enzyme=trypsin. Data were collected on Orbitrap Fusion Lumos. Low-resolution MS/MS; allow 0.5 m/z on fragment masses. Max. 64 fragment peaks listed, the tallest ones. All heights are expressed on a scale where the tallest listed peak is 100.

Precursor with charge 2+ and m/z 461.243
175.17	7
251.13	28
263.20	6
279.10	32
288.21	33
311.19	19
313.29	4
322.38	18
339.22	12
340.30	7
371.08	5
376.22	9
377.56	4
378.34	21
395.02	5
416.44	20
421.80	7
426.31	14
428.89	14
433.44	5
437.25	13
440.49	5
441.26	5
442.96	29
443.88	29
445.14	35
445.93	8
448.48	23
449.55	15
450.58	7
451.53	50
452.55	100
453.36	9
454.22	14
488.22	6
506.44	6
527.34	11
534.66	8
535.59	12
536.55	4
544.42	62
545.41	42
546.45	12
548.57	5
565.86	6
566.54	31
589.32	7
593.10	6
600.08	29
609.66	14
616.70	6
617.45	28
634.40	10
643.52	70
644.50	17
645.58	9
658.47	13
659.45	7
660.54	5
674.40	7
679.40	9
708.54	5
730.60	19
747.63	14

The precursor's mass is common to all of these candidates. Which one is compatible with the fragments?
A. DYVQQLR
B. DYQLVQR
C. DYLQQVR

A (DYVQQLR).

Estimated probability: 0.95
Fragment ions: 175.17 y1, 251.13 a2, 279.10 b2, 288.21 y2, 322.38 y5(2+), 378.34 b3, 416.44 y3, 452.55 precursor-H2O(2+), 488.22 b4-H2O, 506.44 b4, 544.42 y4, 617.45 b5-NH3, 634.40 b5, 643.52 y5, 644.50 y5 iso1, 747.63 b6